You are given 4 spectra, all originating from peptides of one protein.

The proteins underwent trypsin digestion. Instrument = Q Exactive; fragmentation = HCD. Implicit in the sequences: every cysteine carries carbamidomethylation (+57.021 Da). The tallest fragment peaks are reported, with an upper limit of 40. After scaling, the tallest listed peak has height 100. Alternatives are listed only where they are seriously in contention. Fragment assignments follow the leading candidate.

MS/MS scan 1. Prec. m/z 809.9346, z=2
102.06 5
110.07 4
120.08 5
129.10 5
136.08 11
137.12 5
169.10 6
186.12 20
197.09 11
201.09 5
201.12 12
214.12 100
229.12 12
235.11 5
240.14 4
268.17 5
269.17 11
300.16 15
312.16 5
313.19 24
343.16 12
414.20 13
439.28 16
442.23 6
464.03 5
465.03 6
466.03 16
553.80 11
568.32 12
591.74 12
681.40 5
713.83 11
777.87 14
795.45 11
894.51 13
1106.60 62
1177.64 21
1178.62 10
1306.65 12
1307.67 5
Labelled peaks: 269.17: y3 | 439.28: y5 | 568.32: y6 | 681.40: y7 | 795.45: y8 | 894.51: y9 | 1106.60: y11 | 553.80: y11^2 | 1177.64: y12 | 214.12: b2 | 313.19: b3 | 442.23: b4 | 137.12: y1-H2O | 197.09: b2-NH3 | 186.12: a2 | 169.10: internal AP | 201.09: internal EA | 201.12: internal VE-CO | 229.12: internal VE | 300.16: internal VEA | 312.16: internal PDV | 343.16: internal NVE | 414.20: internal NVEA | 102.06: E immonium
Shortlist:
1. VNVEAPDVNLEGLGGK[Label:13C(6)15N(2)]	0.99

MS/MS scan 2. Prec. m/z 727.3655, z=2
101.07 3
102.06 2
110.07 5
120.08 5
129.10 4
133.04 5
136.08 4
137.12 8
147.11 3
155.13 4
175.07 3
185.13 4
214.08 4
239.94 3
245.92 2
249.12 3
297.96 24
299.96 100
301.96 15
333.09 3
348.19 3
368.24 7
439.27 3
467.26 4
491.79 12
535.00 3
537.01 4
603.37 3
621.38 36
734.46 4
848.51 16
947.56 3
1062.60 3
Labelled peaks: 155.13: y1 | 368.24: y3 | 621.38: y6 | 734.46: y7 | 848.51: y8 | 1062.60: y10 | 175.07: b2 | 137.12: y1-H2O | 214.08: b3-H2O | 333.09: internal GCD | 467.26: internal PGVNV | 133.04: C(cam) immonium
Shortlist:
1. SSGCDVNLPGVNVK[Label:13C(6)15N(2)]	0.99

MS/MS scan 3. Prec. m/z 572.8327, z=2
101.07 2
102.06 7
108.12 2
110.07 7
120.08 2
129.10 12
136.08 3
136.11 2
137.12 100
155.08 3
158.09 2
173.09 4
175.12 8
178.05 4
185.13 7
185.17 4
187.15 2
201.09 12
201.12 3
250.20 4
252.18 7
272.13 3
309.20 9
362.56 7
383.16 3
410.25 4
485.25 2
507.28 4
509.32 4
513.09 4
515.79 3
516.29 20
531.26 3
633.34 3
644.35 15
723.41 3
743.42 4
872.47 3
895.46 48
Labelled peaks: 252.18: y2 | 309.20: y3 | 410.25: y4 | 509.32: y5 | 723.41: y7 | 895.46: y9 | 516.29: y10^2 | 250.20: b2 | 137.12: y1-H2O | 507.28: y10-H2O^2
Shortlist:
1. IK[Label:13C(6)15N(2)]GDVDVTGPK[Label:13C(6)15N(2)]	0.99

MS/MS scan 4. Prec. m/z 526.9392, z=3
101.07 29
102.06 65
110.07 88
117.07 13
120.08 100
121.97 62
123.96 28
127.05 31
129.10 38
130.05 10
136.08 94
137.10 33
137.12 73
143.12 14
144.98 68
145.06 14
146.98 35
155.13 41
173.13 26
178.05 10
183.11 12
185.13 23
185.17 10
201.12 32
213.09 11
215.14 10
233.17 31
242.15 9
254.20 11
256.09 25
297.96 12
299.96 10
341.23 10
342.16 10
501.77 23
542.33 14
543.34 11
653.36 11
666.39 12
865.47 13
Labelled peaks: 155.13: y1 | 254.20: y2 | 341.23: y3 | 666.39: y6 | 501.77: y10^2 | 653.36: y13^2 | 145.06: b2 | 137.12: y1-H2O | 127.05: b2-H2O | 256.09: b3-H2O | 117.07: a2 | 342.16: internal GFH | 102.06: E immonium | 110.07: H immonium | 120.08: F immonium
Shortlist:
1. GSEVGFHGAAPDISVK[Label:13C(6)15N(2)]	0.99

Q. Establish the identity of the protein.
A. Neuroblast differentiation-associated protein AHNAK (AHNAK, Q09666, Homo sapiens).